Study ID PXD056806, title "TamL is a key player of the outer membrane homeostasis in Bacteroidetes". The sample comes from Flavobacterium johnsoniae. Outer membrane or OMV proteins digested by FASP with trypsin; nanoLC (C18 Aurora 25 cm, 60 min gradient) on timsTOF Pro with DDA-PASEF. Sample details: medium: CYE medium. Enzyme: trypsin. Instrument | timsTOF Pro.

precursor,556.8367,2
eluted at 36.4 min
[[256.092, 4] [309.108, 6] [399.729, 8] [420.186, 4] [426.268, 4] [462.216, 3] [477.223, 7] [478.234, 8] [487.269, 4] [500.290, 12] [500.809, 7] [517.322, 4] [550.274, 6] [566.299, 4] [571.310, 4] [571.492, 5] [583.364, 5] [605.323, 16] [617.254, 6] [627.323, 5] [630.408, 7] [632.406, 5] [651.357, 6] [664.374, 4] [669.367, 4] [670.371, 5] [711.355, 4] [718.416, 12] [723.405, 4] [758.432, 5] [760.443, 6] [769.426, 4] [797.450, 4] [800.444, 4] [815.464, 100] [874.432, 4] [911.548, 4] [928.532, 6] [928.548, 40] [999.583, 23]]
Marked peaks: y4 (477.223), y5 +K (605.323), y6 +L (718.416), y7 +P (815.464), y8 +L (928.548), y9 +A (999.583), y9(2+) (500.290), y7-18 (797.450), y7-17(2+) (399.729)
Plausible peptides:
#1 LALPLKDTNK (99%)
Calculated monoisotopic mass: 1111.6601 Da
Precursor mass error: -1.1 ppm
Bond coverage: 6 of 9
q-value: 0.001
Protein's organism: Flavobacterium johnsoniae
Termini: one end was not made by the enzyme
Stretches of unproven order: D7-K10